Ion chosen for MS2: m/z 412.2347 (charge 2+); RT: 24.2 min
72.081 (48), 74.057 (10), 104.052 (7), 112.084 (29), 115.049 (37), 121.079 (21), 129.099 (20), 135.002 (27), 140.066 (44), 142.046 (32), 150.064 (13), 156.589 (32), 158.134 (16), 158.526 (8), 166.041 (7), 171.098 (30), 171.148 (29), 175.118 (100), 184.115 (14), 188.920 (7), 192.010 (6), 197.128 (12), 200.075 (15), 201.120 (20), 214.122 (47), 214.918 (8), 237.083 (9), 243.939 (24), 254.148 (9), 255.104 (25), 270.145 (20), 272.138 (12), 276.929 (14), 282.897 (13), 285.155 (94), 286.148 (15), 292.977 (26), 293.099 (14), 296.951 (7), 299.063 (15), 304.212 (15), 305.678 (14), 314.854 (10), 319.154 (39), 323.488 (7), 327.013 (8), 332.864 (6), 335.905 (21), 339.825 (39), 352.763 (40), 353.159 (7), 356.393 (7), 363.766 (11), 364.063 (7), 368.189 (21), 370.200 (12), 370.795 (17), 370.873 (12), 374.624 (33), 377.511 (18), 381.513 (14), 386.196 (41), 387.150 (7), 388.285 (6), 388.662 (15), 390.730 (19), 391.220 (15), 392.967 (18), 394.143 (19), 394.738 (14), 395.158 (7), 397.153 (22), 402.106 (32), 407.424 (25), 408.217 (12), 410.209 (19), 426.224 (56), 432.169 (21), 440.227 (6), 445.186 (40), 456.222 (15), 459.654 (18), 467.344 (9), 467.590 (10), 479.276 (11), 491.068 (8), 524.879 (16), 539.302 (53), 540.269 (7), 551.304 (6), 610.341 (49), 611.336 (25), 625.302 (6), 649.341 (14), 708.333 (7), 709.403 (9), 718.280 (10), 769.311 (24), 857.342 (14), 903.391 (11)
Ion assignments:
175.12 y1 +R
426.22 y4 +GGH
539.30 y5 +I
610.34 y6 +A
305.68 y6 2+
709.40 y7 +V
115.05 b1 +(carb)-A
214.12 b2 +V
285.16 b3 +A
649.34 b7
72.08 imm V
Potential peptides: {"(carb)-AVAIGGHR": "very likely"}
PTMs: carbamylation on the N-terminus | Molecular formula: C34H58N14O10 | Monoisotopic mass: 822.4460 Da | Precursor mass error: +10.7 ppm | Matched intensity: 26% | Bond coverage: 5 of 7 | From protein: Proteasome subunit alpha (psmA, I3R8M7) | Location: 163-170 | Organism: Haloferax mediterranei | Observed mass: 822.455 Da | Stretches of unproven order: G5-H7

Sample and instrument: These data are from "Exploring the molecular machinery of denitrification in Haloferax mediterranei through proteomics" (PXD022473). The origin of the sample is Haloferax mediterranei ATCC 33500. Sample details: strain: R-4 (ATCC 33500); material: membrane fraction (detergent micelles); genotype: wild type; treatment: anaerobic with 50 mM nitrate (denitrifying); time: 6 days anaerobic incubation; medium: 20% salt water with 0.5% yeast extract; extract: Triton X-100 solubilised membrane proteins; method: reversed-phase peptide LC, positive ESI QTOF, Auto MS/MS. Proteins were cut into peptides with trypsin. Note that fragmentation was by CID.